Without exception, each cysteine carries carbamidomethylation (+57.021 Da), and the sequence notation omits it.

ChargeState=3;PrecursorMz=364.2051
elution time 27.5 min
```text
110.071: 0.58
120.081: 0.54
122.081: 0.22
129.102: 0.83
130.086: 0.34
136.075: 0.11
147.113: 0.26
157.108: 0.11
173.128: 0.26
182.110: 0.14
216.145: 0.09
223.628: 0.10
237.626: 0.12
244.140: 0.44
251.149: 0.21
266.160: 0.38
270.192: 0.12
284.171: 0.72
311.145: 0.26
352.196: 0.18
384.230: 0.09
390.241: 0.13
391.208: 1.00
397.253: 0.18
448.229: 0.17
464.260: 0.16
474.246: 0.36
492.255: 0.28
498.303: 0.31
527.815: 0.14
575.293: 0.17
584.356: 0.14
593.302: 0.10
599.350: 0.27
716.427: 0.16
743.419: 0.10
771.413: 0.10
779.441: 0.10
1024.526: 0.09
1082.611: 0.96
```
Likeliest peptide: RSFTTTIHK
Reliability: 0.99
Theoretical neutral mass: 1089.5931 Da | Explained intensity: 68% | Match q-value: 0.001 | Taxon: Homo sapiens | Observed mass: 1089.593 Da
Marked peaks:
  147.113 y_1
  284.171 y_2
  397.253 y_3
  498.303 y_4
  599.350 y_5
  244.140 b_2
  391.208 b_3
  492.255 b_4
  593.302 b_5
  129.102 y_1-H2O
  130.086 y_1-NH3
  266.160 y_2-H2O
  474.246 b_4-H2O
  237.626 b_4-H2O^2+
  575.293 b_5-H2O
  216.145 a_2
  464.260 a_4
  251.149 internal IH
  352.196 internal TIH
  110.071 imm. H
  120.081 imm. F

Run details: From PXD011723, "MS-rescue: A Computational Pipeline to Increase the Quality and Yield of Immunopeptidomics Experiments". Derived from Homo sapiens. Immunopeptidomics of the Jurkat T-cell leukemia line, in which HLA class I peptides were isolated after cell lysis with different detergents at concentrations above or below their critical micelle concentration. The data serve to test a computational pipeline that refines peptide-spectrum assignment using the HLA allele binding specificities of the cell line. Recorded for this sample: strain: Jurkat; material: cells; health: T-cell acute lymphoblastic leukemia; treatment: lysis with sodium deoxycholate; dose: 0.25% (w/v); extract: HLA class I immunoprecipitation (W6/32); fraction: pooled odd fractions. The experiment did not involve protease digestion of the sample. MS instrument: Orbitrap Fusion Lumos.